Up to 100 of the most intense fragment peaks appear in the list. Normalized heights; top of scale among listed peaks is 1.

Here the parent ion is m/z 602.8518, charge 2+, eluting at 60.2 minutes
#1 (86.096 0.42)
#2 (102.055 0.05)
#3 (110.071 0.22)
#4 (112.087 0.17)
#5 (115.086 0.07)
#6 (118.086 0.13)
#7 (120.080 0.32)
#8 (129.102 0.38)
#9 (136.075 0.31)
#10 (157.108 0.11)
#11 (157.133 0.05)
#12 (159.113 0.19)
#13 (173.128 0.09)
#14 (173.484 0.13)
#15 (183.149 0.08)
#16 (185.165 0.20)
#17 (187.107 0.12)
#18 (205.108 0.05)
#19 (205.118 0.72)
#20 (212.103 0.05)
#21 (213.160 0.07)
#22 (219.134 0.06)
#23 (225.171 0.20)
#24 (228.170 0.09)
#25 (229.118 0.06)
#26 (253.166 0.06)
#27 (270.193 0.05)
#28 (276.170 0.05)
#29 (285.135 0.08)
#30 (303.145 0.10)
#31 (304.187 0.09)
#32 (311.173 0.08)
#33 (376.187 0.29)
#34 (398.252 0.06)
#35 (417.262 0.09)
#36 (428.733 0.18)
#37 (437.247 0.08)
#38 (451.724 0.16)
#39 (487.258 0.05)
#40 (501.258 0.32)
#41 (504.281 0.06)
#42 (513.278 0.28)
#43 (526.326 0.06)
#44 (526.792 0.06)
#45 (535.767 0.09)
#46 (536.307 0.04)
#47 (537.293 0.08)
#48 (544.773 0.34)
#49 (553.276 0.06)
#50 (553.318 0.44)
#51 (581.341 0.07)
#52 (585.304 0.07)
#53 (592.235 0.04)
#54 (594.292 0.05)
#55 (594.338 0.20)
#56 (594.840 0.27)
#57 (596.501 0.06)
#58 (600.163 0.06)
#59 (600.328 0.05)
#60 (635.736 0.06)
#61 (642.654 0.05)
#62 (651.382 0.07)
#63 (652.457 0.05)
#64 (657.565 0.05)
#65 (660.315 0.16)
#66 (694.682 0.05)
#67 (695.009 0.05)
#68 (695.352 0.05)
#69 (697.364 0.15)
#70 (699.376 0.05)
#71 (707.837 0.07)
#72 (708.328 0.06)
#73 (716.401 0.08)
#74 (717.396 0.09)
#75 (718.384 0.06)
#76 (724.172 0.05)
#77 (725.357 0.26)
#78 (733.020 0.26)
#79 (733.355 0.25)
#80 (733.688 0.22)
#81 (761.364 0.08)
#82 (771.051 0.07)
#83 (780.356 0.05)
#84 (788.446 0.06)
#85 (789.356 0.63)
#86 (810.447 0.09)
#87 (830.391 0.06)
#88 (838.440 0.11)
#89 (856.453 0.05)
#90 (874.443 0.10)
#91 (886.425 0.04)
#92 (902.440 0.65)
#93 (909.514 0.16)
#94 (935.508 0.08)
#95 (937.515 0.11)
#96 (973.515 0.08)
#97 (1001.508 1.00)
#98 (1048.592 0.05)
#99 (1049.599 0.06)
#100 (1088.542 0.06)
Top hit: RLFHYRITV (0.99)
Modifications: none; Theoretical neutral mass: 1203.6877 Da; Precursor mass error: +1.1 ppm; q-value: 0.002; Taxon: Homo sapiens; Neutral mass: 1203.689 Da
Ions assigned:
ion	m/z
Imm-L/I	86.096
Imm-F	120.080
Imm-Y	136.075
precursor-17^2 13C	594.840
Imm-H	110.071
precursor-17^2	594.338
b6-17^2	428.733
Imm-R-17	112.087
y1	118.086
b5	717.396
b3	417.262
b6^2	437.247
b4-17	537.293
y7	935.508
y5	651.382
y6	788.446
y2	219.134
y8 13C	1049.599
b2-17	253.166
b2	270.193
b6-17	856.453
b5-18	699.376
y8	1048.592
b4-18	536.307
Probably mixed in: RQLDM[Oxidation]ELVSV [z=2] - y2 205.118, y3 304.187, b3 398.252, b4 513.278, b5 660.315, b6 789.356, b7 902.440, b8 1001.508, b9 1088.542

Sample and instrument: Origin (species): Homo sapiens. The sample: run type: fraction series; strain: SK-N-MC expressing HLA-A*02:01; material: cells; health: Ewing sarcoma; treatment: interferon gamma; dose: 100 IU/mL; time: 24 h; extract: HLA class I peptides (bb7.2 immunoprecipitation); fraction: 3. Protease: none. Precursors were fragmented using HCD; instrument: Orbitrap Fusion.